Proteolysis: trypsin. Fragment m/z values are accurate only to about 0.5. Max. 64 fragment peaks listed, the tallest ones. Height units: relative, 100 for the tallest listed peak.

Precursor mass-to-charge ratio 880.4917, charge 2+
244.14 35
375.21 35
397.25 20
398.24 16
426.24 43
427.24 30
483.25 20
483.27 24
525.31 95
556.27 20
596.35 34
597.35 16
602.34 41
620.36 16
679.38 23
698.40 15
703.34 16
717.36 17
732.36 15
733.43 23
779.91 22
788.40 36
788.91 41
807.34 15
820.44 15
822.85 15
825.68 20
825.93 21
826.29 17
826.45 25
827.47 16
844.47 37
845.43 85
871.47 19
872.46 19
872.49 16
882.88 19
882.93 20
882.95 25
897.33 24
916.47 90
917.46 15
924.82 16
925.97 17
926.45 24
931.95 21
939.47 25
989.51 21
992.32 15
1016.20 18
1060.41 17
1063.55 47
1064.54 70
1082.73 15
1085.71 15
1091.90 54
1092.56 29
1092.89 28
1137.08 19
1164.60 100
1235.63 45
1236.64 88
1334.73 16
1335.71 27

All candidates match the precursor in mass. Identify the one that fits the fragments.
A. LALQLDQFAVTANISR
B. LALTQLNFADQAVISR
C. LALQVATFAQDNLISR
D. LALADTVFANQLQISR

Candidate C: LALQVATFAQDNLISR. How many b and y ions does each candidate match? 5 for A, 3 for B, 15 for C and 4 for D.

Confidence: confident
Assignments: y2-H2O (244.14), y3 (375.21), b4 (426.24), b5 (525.31), b6 (596.35), b6 13C (597.35), y5 (602.34), b7-H2O (679.38), y6 (717.36), y14 2+ (788.91), b8-H2O (826.45), b8 (844.47), y7 (845.43), precursor-H2O 2+ (871.47), y8 (916.47), y8 13C (917.46), y9 (1063.55), y10 (1164.60), y11 (1235.63), y12 (1334.73)